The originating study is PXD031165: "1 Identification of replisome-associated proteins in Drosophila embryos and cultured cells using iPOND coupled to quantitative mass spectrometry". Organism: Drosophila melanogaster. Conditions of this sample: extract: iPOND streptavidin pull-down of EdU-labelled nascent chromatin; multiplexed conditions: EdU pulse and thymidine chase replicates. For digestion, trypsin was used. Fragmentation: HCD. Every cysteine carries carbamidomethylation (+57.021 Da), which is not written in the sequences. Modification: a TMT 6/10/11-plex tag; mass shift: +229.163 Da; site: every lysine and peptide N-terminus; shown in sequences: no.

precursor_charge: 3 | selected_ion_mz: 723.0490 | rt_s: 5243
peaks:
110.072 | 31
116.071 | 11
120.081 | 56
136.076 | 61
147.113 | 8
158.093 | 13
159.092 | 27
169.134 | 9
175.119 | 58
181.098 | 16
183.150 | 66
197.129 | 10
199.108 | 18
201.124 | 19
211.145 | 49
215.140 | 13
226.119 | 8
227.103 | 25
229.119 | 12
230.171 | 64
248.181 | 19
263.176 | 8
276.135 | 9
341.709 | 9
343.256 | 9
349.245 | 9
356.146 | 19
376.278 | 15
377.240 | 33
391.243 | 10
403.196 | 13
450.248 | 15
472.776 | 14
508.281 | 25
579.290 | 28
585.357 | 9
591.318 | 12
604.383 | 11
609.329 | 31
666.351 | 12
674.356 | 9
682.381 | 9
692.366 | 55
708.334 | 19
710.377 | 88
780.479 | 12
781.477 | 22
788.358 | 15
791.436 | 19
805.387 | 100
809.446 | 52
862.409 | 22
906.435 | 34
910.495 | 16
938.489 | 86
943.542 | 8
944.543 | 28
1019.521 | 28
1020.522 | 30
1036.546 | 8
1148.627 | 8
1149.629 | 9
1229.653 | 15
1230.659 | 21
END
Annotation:
  120.081 imm F
  158.093 y1-NH3
  175.119 y1
  181.098 internal TP-H2O
  183.150 internal PL-CO
  197.129 internal LT-H2O
  199.108 internal TP
  201.124 internal TV
  211.145 internal PL
  215.140 internal LT
  227.103 internal EP
  229.119 internal VE
  230.171 tag ion
  276.135 internal FQ
  349.245 a1
  356.146 internal PEE
  377.240 b1
  403.196 y6++
  450.248 y3
  508.281 b2
  579.290 y4
  591.318 b3-H2O
  609.329 b3
  682.381 a4
  692.366 b4-H2O
  708.334 y5
  710.377 b4
  788.358 y6-NH3
  791.436 b5-H2O
  805.387 y6
  809.446 b5
  906.435 y7
  910.495 a6
  938.489 b6
  1019.521 y8
  1020.522 y8 M+1
  1148.627 b8
  1149.629 b8 M+1
  1229.653 y10
  1230.659 y10 M+1
Plausible peptides:
- FMTTVEPLLTPEEFQR, probability 0.99
PTMs: only the fixed ones
Monoisotopic mass: 2166.1234 Da
Precursor error: +0.8 ppm